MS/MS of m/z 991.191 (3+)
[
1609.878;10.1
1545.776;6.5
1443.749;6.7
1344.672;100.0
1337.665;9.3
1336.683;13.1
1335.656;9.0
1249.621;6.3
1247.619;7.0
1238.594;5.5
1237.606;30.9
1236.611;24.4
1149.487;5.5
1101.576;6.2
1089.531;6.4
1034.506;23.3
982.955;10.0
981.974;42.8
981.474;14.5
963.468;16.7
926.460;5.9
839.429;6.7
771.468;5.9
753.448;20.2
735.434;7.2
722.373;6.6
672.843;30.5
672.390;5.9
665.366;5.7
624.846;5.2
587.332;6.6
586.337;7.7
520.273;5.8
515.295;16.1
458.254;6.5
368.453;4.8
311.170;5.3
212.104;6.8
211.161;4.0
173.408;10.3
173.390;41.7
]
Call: GSTVILTVSSGPSQLTVPNVAGDSLATASNK
Chance of being right: 90%
Modifications: none
Chemical formula: C126H215N35O47
Theoretical neutral mass: 2970.5510 Da
Cleavages seen: 9 of 30
Protein: non-specific serine/threonine protein kinase (pknB1, A0A0D8FTE6)
Protein positions: 491-521
Organism: Ferrimicrobium acidiphilum
Stretches of unproven order: G1-I5, L6-T7, S9-T16, N19-V20, G22-A26, T27-K31
Annotation: 212.104 [PN internal], 311.170 [VPN internal], 458.254 [b5], 520.273 [y5], 672.390 [b7], 672.843 [y14++], 722.373 [y15++], 753.448 [b8-H2O], 771.468 [b8], 963.468 [y10], 1034.506 [y11], 1247.619 [y13], 1344.672 [y14], 1443.749 [y15], 1609.878 [b17-H2O]

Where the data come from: Sample: Ferrimicrobium acidiphilum DSM 19497. Digestion enzyme: trypsin. The instrument in this experiment was Orbitrap Fusion; ions were fragmented by HCD.